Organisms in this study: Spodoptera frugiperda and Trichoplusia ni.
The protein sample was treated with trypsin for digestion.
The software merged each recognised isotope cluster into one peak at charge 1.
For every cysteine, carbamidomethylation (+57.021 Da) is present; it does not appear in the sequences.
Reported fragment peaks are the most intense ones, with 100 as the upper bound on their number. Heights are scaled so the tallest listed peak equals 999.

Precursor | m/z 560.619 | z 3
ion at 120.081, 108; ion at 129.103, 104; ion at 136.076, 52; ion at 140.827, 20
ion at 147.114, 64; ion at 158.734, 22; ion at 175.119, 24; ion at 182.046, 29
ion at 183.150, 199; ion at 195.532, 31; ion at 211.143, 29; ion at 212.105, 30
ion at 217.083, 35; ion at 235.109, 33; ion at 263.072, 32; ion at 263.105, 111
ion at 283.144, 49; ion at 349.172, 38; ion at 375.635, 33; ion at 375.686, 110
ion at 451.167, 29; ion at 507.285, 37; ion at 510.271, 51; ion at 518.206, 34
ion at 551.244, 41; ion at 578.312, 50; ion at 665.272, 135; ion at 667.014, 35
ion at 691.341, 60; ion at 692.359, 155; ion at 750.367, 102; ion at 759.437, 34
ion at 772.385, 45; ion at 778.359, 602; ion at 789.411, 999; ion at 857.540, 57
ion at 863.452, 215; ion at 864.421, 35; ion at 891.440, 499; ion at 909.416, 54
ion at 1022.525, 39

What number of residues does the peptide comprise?
15 amino acid residues.

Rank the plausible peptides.
#1 DMDRFLIPNASTATK [very high]

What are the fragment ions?
immonium F 120.08, y1-H2O 129.10, y1 147.11, int. IP-CO 183.15, int. IP 211.14, int. PN 212.11, y5 507.29, b4 518.21, y6 578.31, b5 665.27, y7 692.36, a6 750.37, y8-NH3 772.39, b6 778.36, y8 789.41, a7 863.45, b7 891.44

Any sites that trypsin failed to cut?
Uncut after R4; total 1.